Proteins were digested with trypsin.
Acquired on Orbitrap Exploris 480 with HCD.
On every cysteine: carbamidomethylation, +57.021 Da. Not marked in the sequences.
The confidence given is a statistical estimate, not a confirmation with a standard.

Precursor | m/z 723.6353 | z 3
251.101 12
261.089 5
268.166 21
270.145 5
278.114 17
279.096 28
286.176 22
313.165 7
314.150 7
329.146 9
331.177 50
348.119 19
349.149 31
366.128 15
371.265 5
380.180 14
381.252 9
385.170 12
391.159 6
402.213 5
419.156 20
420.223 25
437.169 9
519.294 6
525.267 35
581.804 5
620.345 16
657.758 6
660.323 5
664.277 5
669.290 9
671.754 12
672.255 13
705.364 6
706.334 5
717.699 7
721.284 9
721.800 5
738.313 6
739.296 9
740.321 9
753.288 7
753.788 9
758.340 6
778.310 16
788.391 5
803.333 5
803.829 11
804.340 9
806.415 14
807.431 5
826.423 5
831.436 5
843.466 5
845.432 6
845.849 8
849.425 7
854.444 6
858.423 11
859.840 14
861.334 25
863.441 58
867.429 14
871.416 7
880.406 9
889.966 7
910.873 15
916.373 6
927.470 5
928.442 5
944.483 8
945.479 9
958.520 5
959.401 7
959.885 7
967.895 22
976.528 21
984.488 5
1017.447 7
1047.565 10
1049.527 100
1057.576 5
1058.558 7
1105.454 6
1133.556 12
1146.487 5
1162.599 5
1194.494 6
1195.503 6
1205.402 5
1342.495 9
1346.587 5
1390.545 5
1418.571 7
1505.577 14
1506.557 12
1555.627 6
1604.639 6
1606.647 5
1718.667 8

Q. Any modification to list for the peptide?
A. The answer is no.

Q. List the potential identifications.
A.
- AYNVDMEEAEHSFEHYPT (confidence 99%)

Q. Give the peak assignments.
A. {"349.149": "b3", "380.180": "y3", "738.313": "y12++", "753.788": "b13-NH3++", "803.829": "y13++", "861.334": "y14++", "910.873": "y15++", "959.401": "y16-NH3++", "967.895": "y16++", "1017.447": "y8", "1146.487": "y9", "1346.587": "y11", "1505.577": "b13-H2O", "1506.557": "b13-NH3", "1606.647": "y13"}

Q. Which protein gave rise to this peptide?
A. Phosphatidylserine decarboxylase proenzyme (psd, Q1D614), residues 45 to 62.

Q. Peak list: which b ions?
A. b3.

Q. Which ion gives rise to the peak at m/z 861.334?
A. m/z 861.334: y14++, the last 14 residues (DMEEAEHSFEHYPT), charge 2+.